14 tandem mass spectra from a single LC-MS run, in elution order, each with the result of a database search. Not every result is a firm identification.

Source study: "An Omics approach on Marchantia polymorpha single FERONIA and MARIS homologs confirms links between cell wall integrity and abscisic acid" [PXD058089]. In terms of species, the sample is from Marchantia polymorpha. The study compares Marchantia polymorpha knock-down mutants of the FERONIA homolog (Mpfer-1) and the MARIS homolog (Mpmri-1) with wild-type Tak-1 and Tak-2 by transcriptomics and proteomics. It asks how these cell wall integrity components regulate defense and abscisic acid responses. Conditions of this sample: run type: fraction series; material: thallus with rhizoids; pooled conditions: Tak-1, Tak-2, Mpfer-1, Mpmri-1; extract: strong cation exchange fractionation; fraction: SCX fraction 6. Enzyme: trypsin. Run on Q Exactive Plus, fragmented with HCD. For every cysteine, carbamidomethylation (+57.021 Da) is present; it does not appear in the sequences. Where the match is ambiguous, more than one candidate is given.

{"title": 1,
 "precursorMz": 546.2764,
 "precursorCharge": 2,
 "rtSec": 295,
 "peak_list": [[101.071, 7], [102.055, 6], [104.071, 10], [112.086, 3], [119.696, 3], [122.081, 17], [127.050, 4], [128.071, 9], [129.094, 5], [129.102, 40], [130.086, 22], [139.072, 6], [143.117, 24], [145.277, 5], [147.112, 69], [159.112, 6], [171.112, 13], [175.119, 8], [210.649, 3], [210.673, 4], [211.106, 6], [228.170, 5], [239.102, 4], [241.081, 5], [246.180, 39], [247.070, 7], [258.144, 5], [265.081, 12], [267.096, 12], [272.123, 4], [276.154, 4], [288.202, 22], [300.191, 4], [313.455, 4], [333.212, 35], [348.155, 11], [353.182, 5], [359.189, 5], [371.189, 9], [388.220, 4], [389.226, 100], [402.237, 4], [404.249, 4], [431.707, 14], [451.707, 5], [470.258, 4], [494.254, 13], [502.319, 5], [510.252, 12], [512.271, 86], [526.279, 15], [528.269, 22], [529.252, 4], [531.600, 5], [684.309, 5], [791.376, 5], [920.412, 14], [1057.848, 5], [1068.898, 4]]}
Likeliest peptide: unassigned

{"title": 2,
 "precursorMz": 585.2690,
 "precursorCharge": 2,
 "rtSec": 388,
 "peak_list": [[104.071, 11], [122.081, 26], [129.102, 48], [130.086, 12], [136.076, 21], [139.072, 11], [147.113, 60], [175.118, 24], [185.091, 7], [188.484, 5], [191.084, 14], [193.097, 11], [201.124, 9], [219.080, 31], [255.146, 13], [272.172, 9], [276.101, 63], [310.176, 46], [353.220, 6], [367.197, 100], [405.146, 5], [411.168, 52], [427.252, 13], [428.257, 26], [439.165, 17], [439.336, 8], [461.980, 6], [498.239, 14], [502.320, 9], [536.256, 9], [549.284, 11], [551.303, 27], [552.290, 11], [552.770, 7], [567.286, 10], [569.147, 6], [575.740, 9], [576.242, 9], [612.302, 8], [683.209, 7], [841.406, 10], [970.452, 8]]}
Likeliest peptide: no peptide assigned

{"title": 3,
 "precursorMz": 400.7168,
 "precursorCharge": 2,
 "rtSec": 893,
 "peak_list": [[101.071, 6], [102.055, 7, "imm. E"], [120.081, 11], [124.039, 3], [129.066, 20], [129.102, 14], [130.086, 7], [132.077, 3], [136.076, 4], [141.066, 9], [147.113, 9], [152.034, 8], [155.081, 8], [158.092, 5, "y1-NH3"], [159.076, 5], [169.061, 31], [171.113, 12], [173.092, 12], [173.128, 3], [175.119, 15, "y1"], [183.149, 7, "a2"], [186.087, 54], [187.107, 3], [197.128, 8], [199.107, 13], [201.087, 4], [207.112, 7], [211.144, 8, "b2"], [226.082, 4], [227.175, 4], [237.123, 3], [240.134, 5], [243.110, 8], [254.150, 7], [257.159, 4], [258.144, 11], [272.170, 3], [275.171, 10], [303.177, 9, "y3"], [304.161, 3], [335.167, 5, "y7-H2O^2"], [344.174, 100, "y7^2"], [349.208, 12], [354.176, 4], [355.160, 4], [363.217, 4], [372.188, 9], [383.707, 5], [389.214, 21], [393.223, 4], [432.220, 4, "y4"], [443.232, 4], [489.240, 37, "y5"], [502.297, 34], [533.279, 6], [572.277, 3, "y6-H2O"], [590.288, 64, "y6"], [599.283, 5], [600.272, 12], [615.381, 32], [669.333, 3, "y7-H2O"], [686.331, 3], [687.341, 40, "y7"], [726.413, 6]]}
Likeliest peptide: IPTGEGAR
Estimated confidence: 0.95
Other possibilities: none close

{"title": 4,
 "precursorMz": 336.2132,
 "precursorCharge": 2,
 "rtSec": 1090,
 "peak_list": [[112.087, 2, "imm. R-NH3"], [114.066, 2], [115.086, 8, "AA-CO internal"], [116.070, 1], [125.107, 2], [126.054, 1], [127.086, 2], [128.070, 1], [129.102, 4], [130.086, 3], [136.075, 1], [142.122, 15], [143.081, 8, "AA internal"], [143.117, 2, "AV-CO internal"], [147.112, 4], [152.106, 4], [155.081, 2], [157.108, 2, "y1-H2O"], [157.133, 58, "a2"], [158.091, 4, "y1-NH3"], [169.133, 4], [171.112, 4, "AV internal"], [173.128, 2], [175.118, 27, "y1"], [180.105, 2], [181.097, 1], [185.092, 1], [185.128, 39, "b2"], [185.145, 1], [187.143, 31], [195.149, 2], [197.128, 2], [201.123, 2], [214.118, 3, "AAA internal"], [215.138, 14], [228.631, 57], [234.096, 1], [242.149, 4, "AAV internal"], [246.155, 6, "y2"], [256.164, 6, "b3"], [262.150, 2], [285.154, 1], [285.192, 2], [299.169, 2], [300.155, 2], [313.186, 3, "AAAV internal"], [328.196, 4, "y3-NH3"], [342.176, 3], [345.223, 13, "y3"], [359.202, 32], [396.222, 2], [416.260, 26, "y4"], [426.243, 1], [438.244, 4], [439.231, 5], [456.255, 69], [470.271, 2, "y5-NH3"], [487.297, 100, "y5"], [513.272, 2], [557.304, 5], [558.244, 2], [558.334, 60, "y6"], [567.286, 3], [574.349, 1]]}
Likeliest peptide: LAAAVAR
Estimated confidence: 0.95
Other possibilities: none close

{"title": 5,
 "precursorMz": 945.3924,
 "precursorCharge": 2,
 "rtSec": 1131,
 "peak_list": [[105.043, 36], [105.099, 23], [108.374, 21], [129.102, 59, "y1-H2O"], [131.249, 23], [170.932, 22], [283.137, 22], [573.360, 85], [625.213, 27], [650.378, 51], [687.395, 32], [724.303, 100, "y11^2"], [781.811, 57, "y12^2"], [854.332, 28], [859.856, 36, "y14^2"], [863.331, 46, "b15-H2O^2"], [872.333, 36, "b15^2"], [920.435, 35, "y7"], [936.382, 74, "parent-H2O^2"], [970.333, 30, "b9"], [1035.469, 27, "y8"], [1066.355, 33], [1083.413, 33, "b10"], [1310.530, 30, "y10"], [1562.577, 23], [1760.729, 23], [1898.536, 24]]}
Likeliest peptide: GNGVDHCDDINECKEK
Estimated confidence: 0.99
Other possibilities: none close

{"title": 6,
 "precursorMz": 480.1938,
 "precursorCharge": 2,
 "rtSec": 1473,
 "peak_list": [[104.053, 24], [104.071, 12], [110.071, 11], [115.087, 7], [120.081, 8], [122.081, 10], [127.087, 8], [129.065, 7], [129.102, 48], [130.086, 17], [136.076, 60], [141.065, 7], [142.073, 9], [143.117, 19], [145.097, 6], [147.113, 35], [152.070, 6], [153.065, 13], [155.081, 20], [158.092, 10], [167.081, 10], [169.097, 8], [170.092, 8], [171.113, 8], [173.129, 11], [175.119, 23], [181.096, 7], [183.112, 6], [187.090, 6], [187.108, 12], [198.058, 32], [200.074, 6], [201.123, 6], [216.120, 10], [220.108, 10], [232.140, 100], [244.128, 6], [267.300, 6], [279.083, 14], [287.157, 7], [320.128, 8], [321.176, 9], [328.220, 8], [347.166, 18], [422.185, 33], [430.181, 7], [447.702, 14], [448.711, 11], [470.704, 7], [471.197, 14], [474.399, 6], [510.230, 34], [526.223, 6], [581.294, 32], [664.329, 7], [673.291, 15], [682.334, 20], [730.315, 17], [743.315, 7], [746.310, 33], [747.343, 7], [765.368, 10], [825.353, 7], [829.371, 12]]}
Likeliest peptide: no peptide assigned

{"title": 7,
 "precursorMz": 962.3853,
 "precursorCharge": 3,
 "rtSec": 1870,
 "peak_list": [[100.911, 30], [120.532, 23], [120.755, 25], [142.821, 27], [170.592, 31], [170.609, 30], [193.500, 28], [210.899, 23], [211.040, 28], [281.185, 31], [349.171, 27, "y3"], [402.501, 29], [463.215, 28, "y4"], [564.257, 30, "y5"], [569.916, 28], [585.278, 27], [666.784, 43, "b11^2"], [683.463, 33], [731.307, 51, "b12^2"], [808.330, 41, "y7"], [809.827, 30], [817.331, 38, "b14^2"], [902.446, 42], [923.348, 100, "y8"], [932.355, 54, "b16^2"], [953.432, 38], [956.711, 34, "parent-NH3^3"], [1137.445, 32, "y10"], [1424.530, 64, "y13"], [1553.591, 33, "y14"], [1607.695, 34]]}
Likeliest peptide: KKNEMEAEQDEEGDDDVDDETNDSK
Estimated confidence: 0.90
Other possibilities: none close

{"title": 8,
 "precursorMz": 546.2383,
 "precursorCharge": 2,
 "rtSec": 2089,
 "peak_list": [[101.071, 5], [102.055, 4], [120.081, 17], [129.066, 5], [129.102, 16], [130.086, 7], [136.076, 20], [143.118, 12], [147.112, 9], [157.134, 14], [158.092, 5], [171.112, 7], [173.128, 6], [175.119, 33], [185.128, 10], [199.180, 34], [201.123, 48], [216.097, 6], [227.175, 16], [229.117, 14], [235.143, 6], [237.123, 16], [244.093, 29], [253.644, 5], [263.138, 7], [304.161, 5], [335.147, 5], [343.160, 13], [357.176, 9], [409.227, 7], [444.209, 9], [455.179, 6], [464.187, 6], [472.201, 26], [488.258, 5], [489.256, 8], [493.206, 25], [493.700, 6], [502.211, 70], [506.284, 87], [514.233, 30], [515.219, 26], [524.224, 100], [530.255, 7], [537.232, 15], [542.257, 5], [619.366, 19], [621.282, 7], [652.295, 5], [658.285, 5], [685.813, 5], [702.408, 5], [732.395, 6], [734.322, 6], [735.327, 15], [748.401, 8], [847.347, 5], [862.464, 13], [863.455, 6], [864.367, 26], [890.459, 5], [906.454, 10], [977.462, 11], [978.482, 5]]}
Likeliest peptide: none found
A peptide near this m/z would explain some peaks: DINELPPHR, charge 2, m/z 545.78; its peaks: y1 175.119, b2 229.117, b3 343.160, y3 409.227, b4 472.201, y4 506.284, y5 619.366

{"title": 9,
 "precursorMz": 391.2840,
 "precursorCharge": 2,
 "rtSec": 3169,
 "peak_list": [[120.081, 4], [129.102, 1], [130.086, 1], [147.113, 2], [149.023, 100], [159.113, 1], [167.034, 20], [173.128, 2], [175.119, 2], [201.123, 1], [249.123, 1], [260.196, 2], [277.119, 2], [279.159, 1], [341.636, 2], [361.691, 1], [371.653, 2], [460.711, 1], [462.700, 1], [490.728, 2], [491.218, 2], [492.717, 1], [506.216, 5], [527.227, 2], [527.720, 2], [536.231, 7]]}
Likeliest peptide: none found

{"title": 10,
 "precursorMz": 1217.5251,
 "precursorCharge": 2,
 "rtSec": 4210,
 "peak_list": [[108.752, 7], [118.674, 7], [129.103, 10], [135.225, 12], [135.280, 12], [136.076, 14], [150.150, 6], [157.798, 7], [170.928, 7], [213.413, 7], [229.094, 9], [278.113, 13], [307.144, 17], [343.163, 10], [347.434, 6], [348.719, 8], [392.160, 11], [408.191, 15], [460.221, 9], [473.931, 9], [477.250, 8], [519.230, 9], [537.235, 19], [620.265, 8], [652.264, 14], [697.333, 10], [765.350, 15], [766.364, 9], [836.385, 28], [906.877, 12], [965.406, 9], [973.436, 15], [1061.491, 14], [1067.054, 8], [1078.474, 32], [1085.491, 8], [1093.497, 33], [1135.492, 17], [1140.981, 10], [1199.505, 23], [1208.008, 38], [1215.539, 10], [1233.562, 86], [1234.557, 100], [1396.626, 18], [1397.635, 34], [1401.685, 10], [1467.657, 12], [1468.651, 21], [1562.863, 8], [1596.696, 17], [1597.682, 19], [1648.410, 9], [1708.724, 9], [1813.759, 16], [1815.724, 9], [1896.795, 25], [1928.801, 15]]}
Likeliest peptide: unassigned

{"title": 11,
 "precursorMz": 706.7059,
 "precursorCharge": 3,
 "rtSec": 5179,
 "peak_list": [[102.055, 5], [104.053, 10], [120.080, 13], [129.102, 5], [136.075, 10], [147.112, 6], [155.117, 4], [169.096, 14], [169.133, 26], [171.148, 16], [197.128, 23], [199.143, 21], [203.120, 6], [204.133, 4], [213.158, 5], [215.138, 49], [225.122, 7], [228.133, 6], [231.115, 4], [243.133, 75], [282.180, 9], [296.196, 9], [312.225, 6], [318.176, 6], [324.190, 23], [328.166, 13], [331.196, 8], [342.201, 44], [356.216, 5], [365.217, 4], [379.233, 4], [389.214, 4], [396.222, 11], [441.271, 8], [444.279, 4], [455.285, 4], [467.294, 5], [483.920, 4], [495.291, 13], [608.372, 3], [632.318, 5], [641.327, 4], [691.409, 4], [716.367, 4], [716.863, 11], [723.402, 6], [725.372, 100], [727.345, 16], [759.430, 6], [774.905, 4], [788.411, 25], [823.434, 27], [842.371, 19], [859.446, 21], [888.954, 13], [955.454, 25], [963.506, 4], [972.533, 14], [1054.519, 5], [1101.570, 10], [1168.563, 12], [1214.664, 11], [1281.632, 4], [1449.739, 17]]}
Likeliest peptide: no confident match

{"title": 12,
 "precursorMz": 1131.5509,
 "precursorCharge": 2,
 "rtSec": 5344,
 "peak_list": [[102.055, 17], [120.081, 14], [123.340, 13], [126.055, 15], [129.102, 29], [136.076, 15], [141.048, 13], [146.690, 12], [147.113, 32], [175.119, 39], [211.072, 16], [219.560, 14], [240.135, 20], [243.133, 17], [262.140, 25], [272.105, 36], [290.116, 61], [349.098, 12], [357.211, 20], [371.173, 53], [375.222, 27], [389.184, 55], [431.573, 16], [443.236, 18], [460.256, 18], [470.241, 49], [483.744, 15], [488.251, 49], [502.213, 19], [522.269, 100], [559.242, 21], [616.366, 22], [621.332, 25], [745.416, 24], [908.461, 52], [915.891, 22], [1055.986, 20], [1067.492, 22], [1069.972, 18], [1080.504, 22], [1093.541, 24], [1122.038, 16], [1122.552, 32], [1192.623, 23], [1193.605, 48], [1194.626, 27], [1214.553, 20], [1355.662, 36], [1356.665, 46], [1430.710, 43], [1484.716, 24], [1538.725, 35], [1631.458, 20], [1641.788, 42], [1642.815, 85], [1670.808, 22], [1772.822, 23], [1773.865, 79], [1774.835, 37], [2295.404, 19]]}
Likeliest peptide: not identified

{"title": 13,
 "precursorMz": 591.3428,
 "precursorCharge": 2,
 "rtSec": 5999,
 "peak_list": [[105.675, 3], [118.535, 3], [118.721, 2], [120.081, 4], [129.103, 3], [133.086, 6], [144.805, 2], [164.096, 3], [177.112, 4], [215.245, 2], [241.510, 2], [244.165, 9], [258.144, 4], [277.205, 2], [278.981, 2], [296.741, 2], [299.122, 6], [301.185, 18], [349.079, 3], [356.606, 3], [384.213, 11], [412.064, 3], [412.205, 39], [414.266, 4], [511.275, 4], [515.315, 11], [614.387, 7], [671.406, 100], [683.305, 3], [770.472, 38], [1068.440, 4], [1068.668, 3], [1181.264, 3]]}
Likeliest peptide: unknown

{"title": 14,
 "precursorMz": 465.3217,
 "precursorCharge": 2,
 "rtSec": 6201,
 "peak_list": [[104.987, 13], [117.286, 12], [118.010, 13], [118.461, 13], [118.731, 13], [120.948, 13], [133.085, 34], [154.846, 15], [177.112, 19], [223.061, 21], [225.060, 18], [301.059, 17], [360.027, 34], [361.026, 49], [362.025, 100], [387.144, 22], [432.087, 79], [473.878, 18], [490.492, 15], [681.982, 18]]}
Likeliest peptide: none found